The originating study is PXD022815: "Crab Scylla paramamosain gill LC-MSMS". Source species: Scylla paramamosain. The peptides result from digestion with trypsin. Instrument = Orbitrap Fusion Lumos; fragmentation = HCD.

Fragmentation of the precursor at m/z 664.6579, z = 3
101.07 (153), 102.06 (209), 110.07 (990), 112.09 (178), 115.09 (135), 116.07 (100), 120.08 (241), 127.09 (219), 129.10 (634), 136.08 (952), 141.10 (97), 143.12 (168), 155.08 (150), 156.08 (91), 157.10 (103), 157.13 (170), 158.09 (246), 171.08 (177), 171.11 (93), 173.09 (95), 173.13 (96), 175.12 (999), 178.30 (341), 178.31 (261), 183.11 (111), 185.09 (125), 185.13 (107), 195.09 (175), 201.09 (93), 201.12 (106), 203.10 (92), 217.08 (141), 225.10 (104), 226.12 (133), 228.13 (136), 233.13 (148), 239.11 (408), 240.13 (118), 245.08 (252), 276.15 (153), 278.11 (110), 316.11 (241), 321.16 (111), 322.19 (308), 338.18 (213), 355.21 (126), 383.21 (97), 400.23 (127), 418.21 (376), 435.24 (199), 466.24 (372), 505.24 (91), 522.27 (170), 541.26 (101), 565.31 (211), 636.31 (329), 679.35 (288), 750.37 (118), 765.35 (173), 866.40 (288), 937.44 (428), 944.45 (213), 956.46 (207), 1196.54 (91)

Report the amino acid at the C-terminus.
Arginine, symbol R.

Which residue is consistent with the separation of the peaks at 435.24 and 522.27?
Between the peaks lies a gap of 87.03, matching serine (S), for which the residue mass is 87.03.

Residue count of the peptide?
18 amino acid residues.

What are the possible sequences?
HTVQVNYGGVATENSPYR (99%)

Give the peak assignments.
m/z 101.07: imm Q
m/z 102.06: imm E
m/z 110.07: imm H
m/z 112.09: imm R-NH3
m/z 129.10: int. GV-CO
m/z 136.08: imm Y
m/z 143.12: int. VA-CO
m/z 155.08: int. AT-H2O
m/z 157.10: int. GV
m/z 158.09: y1-NH3
m/z 171.11: int. VA
m/z 173.09: int. AT
m/z 173.13: int. TV-CO
m/z 175.12: y1
m/z 183.11: int. TV-H2O
m/z 185.09: int. SP
m/z 201.12: int. TV
m/z 228.13: int. VQ
m/z 239.11: b2
m/z 278.11: int. NY
m/z 321.16: y2-NH3
m/z 338.18: b3
m/z 418.21: y3-NH3
m/z 435.24: y3
m/z 466.24: b4
m/z 505.24: y4-NH3
m/z 522.27: y4
m/z 565.31: b5
m/z 636.31: y5
m/z 679.35: b6
m/z 765.35: y6
m/z 866.40: y7
m/z 937.44: y8
m/z 956.46: b9

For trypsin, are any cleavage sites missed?
None.

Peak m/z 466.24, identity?
Peak at m/z 466.24, assigned b4: the first 4 residues (HTVQ), charge 1+.

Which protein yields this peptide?
Calponin-homology (CH) domain-containing protein (O3P69_012876, A0AAW0TUK1), residues 735 to 752.

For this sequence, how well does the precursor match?
Calc. m/z 664.6572, error +1.1 ppm.